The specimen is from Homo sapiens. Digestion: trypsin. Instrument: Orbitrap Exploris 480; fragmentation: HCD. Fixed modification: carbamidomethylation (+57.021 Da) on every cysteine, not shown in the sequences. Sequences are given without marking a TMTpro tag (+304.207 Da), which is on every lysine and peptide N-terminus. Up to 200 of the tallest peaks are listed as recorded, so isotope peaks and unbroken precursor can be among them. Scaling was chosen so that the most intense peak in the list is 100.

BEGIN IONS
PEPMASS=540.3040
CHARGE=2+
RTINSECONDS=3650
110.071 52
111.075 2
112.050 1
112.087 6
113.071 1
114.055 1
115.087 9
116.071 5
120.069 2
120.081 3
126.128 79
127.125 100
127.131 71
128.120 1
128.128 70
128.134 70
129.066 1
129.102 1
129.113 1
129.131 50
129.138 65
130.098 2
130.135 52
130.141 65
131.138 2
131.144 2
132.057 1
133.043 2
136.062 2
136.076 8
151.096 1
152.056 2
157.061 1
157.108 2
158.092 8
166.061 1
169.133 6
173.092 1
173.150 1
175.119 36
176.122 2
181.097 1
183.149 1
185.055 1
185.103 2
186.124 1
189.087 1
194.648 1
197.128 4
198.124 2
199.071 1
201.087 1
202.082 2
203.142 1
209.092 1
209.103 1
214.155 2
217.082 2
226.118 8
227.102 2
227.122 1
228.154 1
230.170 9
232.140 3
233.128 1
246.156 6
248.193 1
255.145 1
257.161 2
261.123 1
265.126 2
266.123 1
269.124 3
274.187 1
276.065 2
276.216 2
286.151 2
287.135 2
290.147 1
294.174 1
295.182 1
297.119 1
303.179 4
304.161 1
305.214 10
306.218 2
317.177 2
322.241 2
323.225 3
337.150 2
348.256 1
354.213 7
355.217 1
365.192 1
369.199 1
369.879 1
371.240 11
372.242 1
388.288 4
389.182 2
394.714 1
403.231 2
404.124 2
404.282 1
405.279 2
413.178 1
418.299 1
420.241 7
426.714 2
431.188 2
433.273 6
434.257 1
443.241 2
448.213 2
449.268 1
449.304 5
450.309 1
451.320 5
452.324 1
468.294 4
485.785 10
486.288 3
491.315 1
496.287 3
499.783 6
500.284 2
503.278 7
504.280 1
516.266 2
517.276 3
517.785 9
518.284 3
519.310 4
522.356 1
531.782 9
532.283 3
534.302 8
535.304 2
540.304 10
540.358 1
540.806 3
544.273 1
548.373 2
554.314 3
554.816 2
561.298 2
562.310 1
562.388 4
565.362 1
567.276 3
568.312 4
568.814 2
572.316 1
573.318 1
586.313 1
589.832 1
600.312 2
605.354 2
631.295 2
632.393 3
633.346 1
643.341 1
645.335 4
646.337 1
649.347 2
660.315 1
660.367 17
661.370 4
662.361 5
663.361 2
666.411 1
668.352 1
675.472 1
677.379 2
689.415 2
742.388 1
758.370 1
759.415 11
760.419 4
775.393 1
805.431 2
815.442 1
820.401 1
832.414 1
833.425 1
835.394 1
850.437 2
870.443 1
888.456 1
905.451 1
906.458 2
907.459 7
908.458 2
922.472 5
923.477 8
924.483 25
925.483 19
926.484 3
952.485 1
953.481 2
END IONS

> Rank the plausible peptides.
DVLGSER (firm, 99%)

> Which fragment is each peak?
127.125 = tag reporter | 126.128 = tag reporter | 127.131 = tag reporter | 128.128 = tag reporter | 128.134 = tag reporter | 130.141 = tag reporter | 129.138 = tag reporter | 130.135 = tag reporter | 129.131 = tag reporter | 175.119 = y1 | 660.367 = y6 | 540.304 = parent²⁺ | 305.214 = tag ion | 158.092 = y1-NH3 | 420.241 = b1 | 112.087 = R-NH3 immonium | 519.310 = b2 | 661.370 = y6 M+1 | 540.806 = parent²⁺ M+1 | 632.393 = b3 | 131.138 = tag reporter | 131.144 = tag reporter | 286.151 = y2-H2O | 157.108 = y1-H2O | 561.298 = y5 | 689.415 = b4 | 176.122 = y1 M+1 | 287.135 = y2-NH3 | 448.213 = y4 | 431.188 = y4-NH3 | 306.218 = tag ion M+1 | 304.161 = y2 | 643.341 = y6-NH3 | 544.273 = y5-NH3 | 491.315 = a2 | 129.113 = R immonium
Likely also present: QTDEKDTVDFHGR, charge 4, m/z 539.79; its peaks: 232.140 = y2 | 369.199 = y3 | 516.266 = y4 | 631.295 = y5 | 649.347 = b3